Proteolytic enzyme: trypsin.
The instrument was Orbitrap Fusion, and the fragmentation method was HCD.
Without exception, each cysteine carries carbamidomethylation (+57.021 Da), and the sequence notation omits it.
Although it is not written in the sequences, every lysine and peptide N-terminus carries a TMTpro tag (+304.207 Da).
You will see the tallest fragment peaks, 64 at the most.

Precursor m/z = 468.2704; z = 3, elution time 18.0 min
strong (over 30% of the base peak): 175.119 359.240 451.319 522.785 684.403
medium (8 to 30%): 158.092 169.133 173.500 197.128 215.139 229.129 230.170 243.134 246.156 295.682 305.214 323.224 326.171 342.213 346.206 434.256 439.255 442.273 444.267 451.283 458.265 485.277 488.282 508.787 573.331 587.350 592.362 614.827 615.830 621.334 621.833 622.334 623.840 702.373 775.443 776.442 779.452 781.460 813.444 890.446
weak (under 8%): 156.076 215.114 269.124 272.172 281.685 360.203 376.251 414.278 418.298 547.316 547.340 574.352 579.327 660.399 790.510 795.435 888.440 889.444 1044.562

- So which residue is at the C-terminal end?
  R = arginine.

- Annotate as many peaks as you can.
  [(175.119, "y1 +R"), (246.156, "y2 +A"), (359.240, "y3 +L"), (488.282, "y4 +E"), (587.350, "y5 +V"), (684.403, "y6 +P"), (813.444, "y7 +E"), (485.277, "y8^2 +R"), (434.256, "b1 +E"), (295.682, "b2^2 +R"), (360.203, "b3^2 +E"), (458.265, "b5^2 +PV"), (1044.562, "b6 +E"), (522.785, "b6^2"), (579.327, "b7^2 +L"), (158.092, "y1-17"), (229.129, "y2-17"), (342.213, "y3-17"), (795.435, "y7-18"), (573.331, "b2-17"), (702.373, "b3-17"), (169.133, "PV-28 internal"), (197.128, "PV internal"), (215.139, "EL-28 internal"), (243.134, "EL internal"), (326.171, "EPV internal"), (439.255, "PVEL internal"), (305.214, "tag ion")]

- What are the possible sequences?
  EREPVELAR
Conf.: firm
Lower-ranked matches: none found